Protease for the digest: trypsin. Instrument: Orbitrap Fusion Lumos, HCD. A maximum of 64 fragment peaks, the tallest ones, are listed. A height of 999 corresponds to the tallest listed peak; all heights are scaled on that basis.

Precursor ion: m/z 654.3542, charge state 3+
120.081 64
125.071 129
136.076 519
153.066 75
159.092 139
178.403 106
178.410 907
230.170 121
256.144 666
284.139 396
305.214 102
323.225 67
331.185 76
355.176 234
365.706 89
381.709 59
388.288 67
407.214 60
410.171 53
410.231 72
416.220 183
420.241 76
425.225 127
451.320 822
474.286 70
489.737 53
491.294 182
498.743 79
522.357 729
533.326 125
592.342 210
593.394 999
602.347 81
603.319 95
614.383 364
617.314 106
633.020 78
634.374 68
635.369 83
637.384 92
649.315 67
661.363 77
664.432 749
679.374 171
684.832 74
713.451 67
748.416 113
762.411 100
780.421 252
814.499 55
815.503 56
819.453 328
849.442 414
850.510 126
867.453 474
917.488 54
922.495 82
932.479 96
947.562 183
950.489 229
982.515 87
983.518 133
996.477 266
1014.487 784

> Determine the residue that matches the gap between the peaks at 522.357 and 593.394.
A gap of 71.037 fits alanine (A), residue mass 71.037.

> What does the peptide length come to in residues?
The peptide is 12 residues long.

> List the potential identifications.
(+304.21)-WTSTSM(+15.99)PWAAAK(+304.21), 99%

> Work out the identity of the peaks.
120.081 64 ?
125.071 129 ?
136.076 519 ?
153.066 75 ?
159.092 139 immonium W
178.403 106 ?
178.410 907 ?
230.170 121 ?
256.144 666 int PW-CO
284.139 396 int PW
305.214 102 whole tag
323.225 67 ?
331.185 76 ?
355.176 234 int PWA
365.706 89 ?
381.709 59 ?
388.288 67 ?
407.214 60 ?
410.171 53 ?
410.231 72 ?
416.220 183 ?
420.241 76 ?
425.225 127 ?
451.320 822 y1
474.286 70 y6++
489.737 53 ?
491.294 182 b1
498.743 79 ?
522.357 729 y2
533.326 125 ?
592.342 210 b2
593.394 999 y3
602.347 81 ?
603.319 95 ?
614.383 364 ?
617.314 106 ?
633.020 78 precursor-CH4SO+++
634.374 68 ?
635.369 83 ?
637.384 92 ?
649.315 67 ?
661.363 77 b3-H2O
664.432 749 y4
679.374 171 b3
684.832 74 ?
713.451 67 ?
748.416 113 ?
762.411 100 b4-H2O
780.421 252 b4
814.499 55 ?
815.503 56 ?
819.453 328 ?
849.442 414 b5-H2O
850.510 126 y5
867.453 474 b5
917.488 54 ?
922.495 82 ?
932.479 96 ?
947.562 183 y6
950.489 229 b6-CH4SO
982.515 87 ?
983.518 133 ?
996.477 266 b6-H2O
1014.487 784 b6
Probably co-isolated: (+304.21)-DISQAYYTVYK(+304.21), charge 3, m/z 653.70; its peaks: 533.326 b2, 614.383 y2, 713.451 y3, 748.416 b4, 814.499 y4, 819.453 b5, 982.515 b6